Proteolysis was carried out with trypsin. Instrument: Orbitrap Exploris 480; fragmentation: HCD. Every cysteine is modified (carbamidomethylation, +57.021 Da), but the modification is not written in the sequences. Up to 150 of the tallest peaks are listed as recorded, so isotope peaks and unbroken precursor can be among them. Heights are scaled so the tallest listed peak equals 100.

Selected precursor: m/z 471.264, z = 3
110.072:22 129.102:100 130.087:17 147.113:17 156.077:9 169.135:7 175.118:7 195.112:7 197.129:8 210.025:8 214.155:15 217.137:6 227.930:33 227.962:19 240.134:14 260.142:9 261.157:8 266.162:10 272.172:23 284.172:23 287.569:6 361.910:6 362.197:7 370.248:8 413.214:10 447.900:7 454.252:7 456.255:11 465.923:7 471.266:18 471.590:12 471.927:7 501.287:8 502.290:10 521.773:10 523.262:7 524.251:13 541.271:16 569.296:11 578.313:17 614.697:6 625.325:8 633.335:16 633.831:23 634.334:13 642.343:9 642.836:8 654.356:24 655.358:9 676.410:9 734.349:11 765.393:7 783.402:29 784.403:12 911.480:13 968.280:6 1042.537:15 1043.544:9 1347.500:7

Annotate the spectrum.
129.102  y(1)-H2O
783.402  y(6)
654.356  y(5)
284.172  y(2)
633.831  y(10)-NH3^2+
110.072  imm(H)
471.266  prec^3+
578.313  y(9)^2+
130.087  y(1)-NH3
147.113  y(1)
541.271  y(4)
633.335  b(10)^2+
1042.537  y(8)
240.134  b(2)-NH3
634.334  y(10)-NH3^2+ isotope
524.251  y(4)-NH3
784.403  y(6) isotope
456.255  y(7)^2+
521.773  y(8)^2+
266.162  y(2)-H2O
413.214  y(3)
260.142  MK internal
655.358  y(5) isotope
642.343  y(10)^2+
1043.544  y(8) isotope
370.248  b(3)
501.287  b(4)
523.262  y(4)-H2O
765.393  y(6)-H2O

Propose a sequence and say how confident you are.
KQIMKEIQEHK
Chance of being right: 0.99

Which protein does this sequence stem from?
Septin-7 (Septin7, O55131, Mus musculus), residues 208 to 218 (not unique: other genes encoding it, 3).